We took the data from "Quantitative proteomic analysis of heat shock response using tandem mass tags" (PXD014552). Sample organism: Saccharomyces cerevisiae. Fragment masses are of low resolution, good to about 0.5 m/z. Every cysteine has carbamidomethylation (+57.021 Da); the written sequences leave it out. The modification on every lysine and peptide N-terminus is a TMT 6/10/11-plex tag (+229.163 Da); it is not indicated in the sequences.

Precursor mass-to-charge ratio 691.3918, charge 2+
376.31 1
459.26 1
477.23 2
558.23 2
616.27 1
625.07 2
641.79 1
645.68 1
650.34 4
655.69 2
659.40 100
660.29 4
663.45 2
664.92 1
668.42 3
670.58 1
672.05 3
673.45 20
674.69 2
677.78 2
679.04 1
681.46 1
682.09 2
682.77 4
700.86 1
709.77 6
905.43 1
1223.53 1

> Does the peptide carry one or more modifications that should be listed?
Yes, the peptide carries oxidation on M4.

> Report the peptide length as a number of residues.
It has 8 residues.

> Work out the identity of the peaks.
m/z 477.23: y2 +TK
m/z 659.40: y4-H2O

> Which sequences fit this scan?
QTVM[Oxidation]AETK
Match confidence: 99%

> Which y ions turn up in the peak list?
y2.

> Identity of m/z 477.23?
Ion y2 is the peak at m/z 477.23: the last 2 residues (TK), charge 1+.

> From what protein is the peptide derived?
Conserved oligomeric Golgi complex subunit 6 (COG6, P53959), residues 567 to 574.